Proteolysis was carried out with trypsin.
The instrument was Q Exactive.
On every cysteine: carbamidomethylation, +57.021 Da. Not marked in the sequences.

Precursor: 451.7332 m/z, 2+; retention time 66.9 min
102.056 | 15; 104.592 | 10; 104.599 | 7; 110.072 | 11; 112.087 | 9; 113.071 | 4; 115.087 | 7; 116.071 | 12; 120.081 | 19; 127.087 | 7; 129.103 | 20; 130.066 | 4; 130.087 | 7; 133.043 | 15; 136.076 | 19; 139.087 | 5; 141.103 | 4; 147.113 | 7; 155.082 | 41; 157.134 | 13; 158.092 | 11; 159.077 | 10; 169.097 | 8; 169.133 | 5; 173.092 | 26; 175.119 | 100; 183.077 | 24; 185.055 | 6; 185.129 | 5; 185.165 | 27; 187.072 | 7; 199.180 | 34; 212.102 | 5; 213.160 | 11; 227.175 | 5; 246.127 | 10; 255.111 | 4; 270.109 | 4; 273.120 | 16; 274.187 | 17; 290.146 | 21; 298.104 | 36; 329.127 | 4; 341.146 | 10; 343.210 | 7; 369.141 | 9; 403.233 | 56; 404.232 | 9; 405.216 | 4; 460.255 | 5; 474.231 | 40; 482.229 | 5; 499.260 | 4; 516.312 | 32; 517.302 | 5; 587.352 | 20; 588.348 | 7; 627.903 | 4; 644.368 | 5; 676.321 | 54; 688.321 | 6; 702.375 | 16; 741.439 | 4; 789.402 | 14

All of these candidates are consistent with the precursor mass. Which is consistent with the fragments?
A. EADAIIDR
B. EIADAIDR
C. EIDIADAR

Answer: A, EADAIIDR. Matched b and y ions: 6 for A, 3 for B and 1 for C.

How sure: firm
Assigned peaks: y1 175.119, y3 403.233, b3-H2O 298.104, internal II-CO 199.180, y4 516.312, a2 173.092, b2-H2O 183.077, y2 290.146, y5 587.352, y2-NH3 273.120, y6 702.375, a1 102.056, internal AI-CO 157.134, y1-NH3 158.092, internal AD-CO 159.077, R-NH3 immonium 112.087, b4-H2O 369.141, internal AD 187.072, internal AI 185.129, b5-H2O 482.229, internal II 227.175